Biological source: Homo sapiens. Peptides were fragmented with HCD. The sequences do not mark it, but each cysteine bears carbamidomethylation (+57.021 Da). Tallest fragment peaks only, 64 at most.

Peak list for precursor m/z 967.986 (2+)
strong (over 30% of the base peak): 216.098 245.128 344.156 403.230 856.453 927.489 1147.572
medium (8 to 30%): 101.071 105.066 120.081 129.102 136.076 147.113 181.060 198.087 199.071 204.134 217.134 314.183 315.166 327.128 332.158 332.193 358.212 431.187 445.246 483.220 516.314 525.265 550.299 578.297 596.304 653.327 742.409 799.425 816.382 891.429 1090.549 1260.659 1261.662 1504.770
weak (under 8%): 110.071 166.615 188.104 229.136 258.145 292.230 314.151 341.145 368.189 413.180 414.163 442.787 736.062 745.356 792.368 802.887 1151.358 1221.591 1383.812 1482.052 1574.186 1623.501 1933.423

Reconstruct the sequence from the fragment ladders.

Since the precursor at m/z 967.986 has charge 2+, its neutral mass is 1933.957 Da.

y ladder from the C-terminus, baseline water + proton = 19.018:
y1 147.113: +128.095 = K
y2 204.134: +57.021 = G
y3 332.193: +128.059 = Q
y4 403.230: +71.037 = A
y5 516.314: +113.084 = L/I
y7 742.409: +226.095 = a gap that may be E + P (this step gives no order)
y8 799.425: +57.016 = G
y9 856.453: +57.028 = G
y10 927.489: +71.036 = A
y11 1090.549: +163.060 = Y
y12 1147.572: +57.023 = G
y13 1260.659: +113.087 = L/I
y15 1504.770: +244.111 = a gap that may be F + P, or L/I + M (this step gives no order)
From: last y ion; to: whole peptide (MH+); difference: 430.19 = residues not identified by this step

Stepping through the b ions from the N-terminus, beginning from a proton (1.007):
b2 216.098: +215.091 = a gap that may be N + T, or Q + S (this step gives no order)
b3 344.156: +128.058 = Q
b4 431.187: +87.031 = S

That gives [215.091 Da]QS[244.111 Da]LGYAGG[226.095 Da]LAQGK; these steps do not settle the rest. I and L are not distinguished.

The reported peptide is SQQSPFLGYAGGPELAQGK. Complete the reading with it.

The gap of 215.091 is SQ, calculated 215.091.
The gap of 244.111 is PF, calculated 244.121.
The gap of 226.095 is PE, calculated 226.095.
The whole peptide comes to 1933.953 Da, against 1933.957 measured.

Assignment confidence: 0.99
Peak identities: {"147.113": "y(1)", "204.134": "y(2)", "332.193": "y(3)", "403.230": "y(4)", "516.314": "y(5)", "742.409": "y(7)", "799.425": "y(8)", "856.453": "y(9)", "927.489": "y(10)", "1090.549": "y(11)", "1147.572": "y(12)", "1260.659": "y(13)", "1504.770": "y(15)", "216.098": "b(2)", "344.156": "b(3)", "431.187": "b(4)", "129.102": "y(1)-H2O", "314.183": "y(3)-H2O", "315.166": "y(3)-NH3", "198.087": "b(2)-H2O", "199.071": "b(2)-NH3", "327.128": "b(3)-NH3", "413.180": "b(4)-H2O", "414.163": "b(4)-NH3", "188.104": "a(2)", "217.134": "internal-PF-CO", "245.128": "internal-PF", "314.151": "internal-SPF-H2O", "332.158": "internal-SPF", "341.145": "internal-GGPE", "358.212": "internal-PFL", "445.246": "internal-SPFL", "578.297": "internal-PFLGY", "596.304": "internal-PELAQG", "101.071": "immonium Q", "120.081": "immonium F", "136.076": "immonium Y", "1261.662": "y(13) 13C"}